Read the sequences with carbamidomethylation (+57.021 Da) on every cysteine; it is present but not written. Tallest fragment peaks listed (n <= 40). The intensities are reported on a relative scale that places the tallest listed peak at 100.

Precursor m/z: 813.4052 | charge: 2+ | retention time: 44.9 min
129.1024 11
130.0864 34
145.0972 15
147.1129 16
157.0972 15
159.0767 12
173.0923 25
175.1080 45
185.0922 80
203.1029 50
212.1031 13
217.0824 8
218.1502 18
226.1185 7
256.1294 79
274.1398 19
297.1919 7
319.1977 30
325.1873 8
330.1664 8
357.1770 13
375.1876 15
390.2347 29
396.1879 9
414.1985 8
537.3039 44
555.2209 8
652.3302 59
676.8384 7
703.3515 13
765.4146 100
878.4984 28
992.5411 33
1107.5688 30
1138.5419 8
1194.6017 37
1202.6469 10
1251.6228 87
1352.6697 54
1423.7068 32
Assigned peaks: y1 +K at 147.11, y2 +A at 218.15, y3 +T at 319.20, y4 +A at 390.23, y5 +F at 537.30, y6 +D at 652.33, y7 +I at 765.41, y8 +I at 878.50, y9 +N at 992.54, y10 +N[+0.9840] at 1107.57, y11 +S at 1194.60, y12 +G at 1251.62, y13 +T at 1352.67, y13++ at 676.84, y14 +A at 1423.71, b2 +TT at 203.10, b3 +A at 274.14, b4 +T at 375.19, y1-H2O at 129.10, y1-NH3 at 130.09, y14-H2O++ at 703.35, b2-H2O at 185.09, b3-H2O at 256.13, b4-H2O at 357.18, b5-H2O at 414.20, a2 at 175.11, int TA-CO at 145.10, int TG at 159.08, int TA at 173.09
Top candidate: TTATGSN[+0.9840]NIIDFATAK (98%)
Mods: deamidation on N7
Molecular formula: C69H112N18O27
Calculated monoisotopic mass: 1624.7944 Da
Mass error: +0.9 ppm
Explained intensity: 91%
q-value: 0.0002
From protein: Uncharacterized thylakoid-associated protein sll0982 (sll0982, P73152)
Species: Synechocystis sp.
Measured neutral mass: 1624.796 Da

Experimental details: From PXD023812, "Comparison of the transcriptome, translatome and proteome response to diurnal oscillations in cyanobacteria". This sample is of Synechocystis sp. PCC 6803 substr. GT-I origin. Sample details: strain: PCC 6803 substrain GT-I; material: cells; medium: BG-11; setting: turbidostat photobioreactor, artificial day-night light regime, 7% CO2. The protease here was trypsin. How were the spectra acquired? On Q Exactive HF, using HCD.